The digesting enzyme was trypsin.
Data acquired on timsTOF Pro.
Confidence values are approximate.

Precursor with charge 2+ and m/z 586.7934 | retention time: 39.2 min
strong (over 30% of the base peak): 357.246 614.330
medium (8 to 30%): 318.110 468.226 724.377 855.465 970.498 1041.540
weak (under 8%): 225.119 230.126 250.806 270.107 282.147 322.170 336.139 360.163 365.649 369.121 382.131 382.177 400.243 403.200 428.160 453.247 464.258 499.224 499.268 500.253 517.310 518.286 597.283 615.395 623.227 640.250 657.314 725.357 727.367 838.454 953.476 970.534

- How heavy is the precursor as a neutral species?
  1171.572 Da. Working: subtract the proton mass 1.00728 from the m/z, then multiply by 2.

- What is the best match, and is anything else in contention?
  MADLQPC[Carbamidomethyl]PLK
ID confidence: 99%

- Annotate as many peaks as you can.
  318.110: b3, 357.246: y3, 468.226: int(PC[Carbamidomethyl]PL), 499.268: y4-H2O, 500.253: y4-NH3, 614.330: y5, 725.357: y6-NH3, 838.454: y7-NH3, 855.465: y7, 953.476: y8-NH3, 970.498: y8, 1041.540: y9

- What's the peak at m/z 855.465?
  m/z 855.465 represents y7, namely the last 7 residues (LQPCPLK), charge 1+.